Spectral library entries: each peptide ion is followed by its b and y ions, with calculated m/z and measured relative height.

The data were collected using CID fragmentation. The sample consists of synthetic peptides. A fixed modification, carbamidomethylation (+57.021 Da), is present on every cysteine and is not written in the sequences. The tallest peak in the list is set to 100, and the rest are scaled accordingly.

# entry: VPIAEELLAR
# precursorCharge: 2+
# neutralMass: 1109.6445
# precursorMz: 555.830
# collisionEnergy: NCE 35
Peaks
175.12,2%(y1) 197.13,3%(b2) 246.16,3%(y2) 310.21,3%(b3) 359.24,4%(y3)
381.25,4%(b4) 457.77,4%(y8^2) 472.32,6%(y4) 506.30,100%(y9^2) 510.29,4%(b5)
601.37,9%(y5) 639.33,2%(b6) 730.41,17%(y6) 752.42,2%(b7) 801.45,38%(y7)
865.50,2%(b8) 914.53,20%(y8) 936.54,2%(b9) 1011.58,4%(y9)

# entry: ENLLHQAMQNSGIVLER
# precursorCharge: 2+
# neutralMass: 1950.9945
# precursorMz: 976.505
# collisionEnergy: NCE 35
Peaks
304.16,5%(y2) 357.18,7%(b3) 417.25,18%(y3) 470.26,2%(b4) 516.31,25%(y4)
590.28,7%(b10^2) 607.32,25%(b5) 629.40,5%(y5) 673.35,5%(y12^2) 686.42,14%(y6)
718.85,14%(b13^2) 735.38,32%(b6) 741.88,98%(y13^2) 773.45,23%(y7) 798.42,25%(y14^2)
806.42,25%(b7) 854.96,9%(y15^2) 887.49,34%(y8) 889.45,2%(b16^2) 911.98,20%(y16^2)
937.46,20%(b8) 1015.55,36%(y9) 1065.51,14%(b9) 1146.59,59%(y10) 1179.56,9%(b10)
1217.63,100%(y11) 1266.59,7%(b11) 1345.69,80%(y12) 1436.70,16%(b13) 1482.75,41%(y13)
1535.76,14%(b14) 1595.83,2%(y14) 1648.85,5%(b15) 1777.89,7%(b16)

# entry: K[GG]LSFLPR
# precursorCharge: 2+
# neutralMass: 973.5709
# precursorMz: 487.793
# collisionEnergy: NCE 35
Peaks
175.12,10%(y1) 272.17,31%(y2) 356.23,38%(b2) 366.72,2%(y6^2) 385.26,13%(y3)
400.74,2%(b6^2) 443.26,13%(b3) 532.32,18%(y4) 590.33,10%(b4) 619.36,100%(y5)
703.41,19%(b5) 732.44,6%(y6) 800.47,3%(b6)

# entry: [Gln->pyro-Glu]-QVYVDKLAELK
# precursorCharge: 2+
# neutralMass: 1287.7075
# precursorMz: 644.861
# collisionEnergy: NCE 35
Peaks
260.20,50%(y2) 351.23,4%(y6^2) 374.17,26%(b3) 389.24,6%(y3) 408.74,2%(y7^2)
450.74,2%(b8^2) 458.28,11%(y8^2) 460.28,27%(y4) 473.24,13%(b4) 539.81,31%(y9^2)
571.81,1%(b10^2) 573.36,39%(y5) 588.27,9%(b5) 589.34,2%(y10^2) 701.46,50%(y6)
716.36,3%(b6) 816.48,100%(y7) 829.45,14%(b7) 900.48,10%(b8) 915.55,20%(y8)
1029.53,40%(b9) 1078.61,3%(y9) 1142.61,12%(b10)

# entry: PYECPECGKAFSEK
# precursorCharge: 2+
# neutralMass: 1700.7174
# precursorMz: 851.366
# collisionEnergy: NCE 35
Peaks
261.12,30%(b2) 363.19,10%(y3) 390.17,20%(b3) 463.72,10%(y8^2) 510.26,10%(y4)
528.24,10%(y9^2) 550.20,40%(b4) 576.77,20%(y10^2) 647.25,10%(b5) 656.79,20%(y11^2)
721.31,50%(y12^2) 766.41,40%(y7) 776.29,70%(b6) 778.31,60%(b13^2) 802.84,40%(y13^2)
1055.48,10%(y9) 1121.44,10%(b9) 1152.54,100%(y10) 1312.57,50%(y11) 1339.54,30%(b11)
1426.58,10%(b12) 1441.61,20%(y12)

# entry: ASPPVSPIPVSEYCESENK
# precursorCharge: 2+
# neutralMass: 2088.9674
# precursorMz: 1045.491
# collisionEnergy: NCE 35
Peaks
539.28,1%(b6) 749.42,3%(b8) 929.37,1%(y7) 945.54,2%(b10) 966.46,100%(y17^2)
1009.97,1%(y18^2) 1145.44,2%(y9) 1341.56,10%(y11) 1551.70,6%(y13) 1638.73,3%(y14)

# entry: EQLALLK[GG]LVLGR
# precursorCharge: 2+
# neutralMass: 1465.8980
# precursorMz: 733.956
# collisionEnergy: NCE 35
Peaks
232.14,70%(y2) 258.11,8%(b2) 345.22,96%(y3) 371.19,12%(b3) 442.23,11%(b4)
444.29,71%(y4) 455.77,14%(b7^2) 456.80,2%(y7^2) 513.35,3%(y8^2) 548.86,13%(y9^2)
555.31,23%(b5) 557.38,82%(y5) 561.85,3%(b9^2) 605.41,24%(y10^2) 646.90,1%(b11^2)
668.40,54%(b6) 669.43,14%(y11^2) 799.51,98%(y6) 910.54,24%(b7) 912.60,97%(y7)
1023.62,28%(b8) 1025.68,62%(y8) 1096.72,42%(y9) 1122.69,51%(b9) 1209.80,19%(y10)
1235.77,100%(b10) 1292.79,16%(b11) 1337.86,1%(y11)

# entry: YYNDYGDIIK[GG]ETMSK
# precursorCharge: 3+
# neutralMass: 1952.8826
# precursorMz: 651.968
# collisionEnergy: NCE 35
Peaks
234.14,2%(y2) 327.13,8%(b2) 365.19,2%(y3) 419.21,4%(y6^2) 441.18,2%(b3)
466.23,4%(y4) 475.75,7%(y7^2) 532.29,6%(y8^2) 556.20,5%(b4) 589.81,3%(y9^2)
595.28,11%(y5) 618.32,7%(y10^2) 699.85,13%(y11^2) 719.27,2%(b5) 744.84,2%(b11^2)
757.36,14%(y12^2) 776.29,1%(b6) 795.36,1%(b12^2) 814.39,100%(y13^2) 837.41,9%(y6)
860.88,1%(b13^2) 891.32,2%(b7) 895.92,18%(y14^2) 904.40,1%(b14^2) 950.50,3%(y7)
1004.40,3%(b8) 1117.48,1%(b9)

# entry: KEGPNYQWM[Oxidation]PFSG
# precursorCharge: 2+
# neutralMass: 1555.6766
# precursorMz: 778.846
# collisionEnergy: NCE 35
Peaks
310.14,1%(y3) 315.17,1%(b3) 407.19,44%(y4) 526.26,3%(b5) 554.23,11%(y5)
575.75,3%(b9^2) 624.28,3%(b10^2) 689.33,34%(b6) 697.81,23%(b11^2) 740.31,10%(y6)
741.33,34%(b12^2) 817.38,12%(b7) 868.37,7%(y7) 1003.46,18%(b8) 1031.43,2%(y8)
1150.50,100%(b9) 1242.52,1%(y10) 1299.55,4%(y11)

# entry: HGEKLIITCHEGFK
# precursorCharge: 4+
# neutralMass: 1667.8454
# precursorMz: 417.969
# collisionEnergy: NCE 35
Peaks
147.11,6%(y1) 176.10,2%(y3^2) 195.09,9%(b2) 226.62,3%(b4^2) 226.80,16%(b6^3)
240.63,4%(y4^2) 283.16,31%(b5^2) 294.18,2%(y2) 298.18,2%(b8^3) 309.16,7%(y5^2)
324.13,11%(b3) 331.16,4%(y8^3) 339.70,34%(b6^2) 351.20,23%(y3) 368.86,37%(y9^3)
389.17,14%(y6^2) 396.24,12%(b7^2) 397.21,25%(b10^3) 406.55,28%(y10^3) 439.69,37%(y7^2)
440.22,45%(b11^3) 446.77,3%(b8^2) 449.25,4%(y11^3) 452.23,39%(b4) 459.23,26%(b12^3)
480.25,25%(y4) 492.26,2%(y12^3) 496.24,100%(y8^2) 508.25,32%(b13^3) 511.27,48%(y13^3)
526.78,5%(b9^2) 552.78,64%(y9^2) 565.31,8%(b5) 595.31,14%(b10^2) 609.32,13%(y10^2)
617.30,12%(y5) 659.83,3%(b11^2) 678.39,3%(b6) 688.34,8%(b12^2) 737.89,5%(y12^2)
777.33,10%(y6) 878.38,15%(y7) 991.47,2%(y8)

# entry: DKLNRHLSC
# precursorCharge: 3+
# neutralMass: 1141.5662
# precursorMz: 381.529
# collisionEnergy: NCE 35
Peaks
179.05,64%(y1) 244.13,1%(b2) 266.08,35%(y2) 314.18,2%(b5^2) 393.69,2%(y6^2)
439.25,80%(b7^2) 450.23,41%(y7^2) 482.77,100%(b8^2) 514.28,4%(y8^2)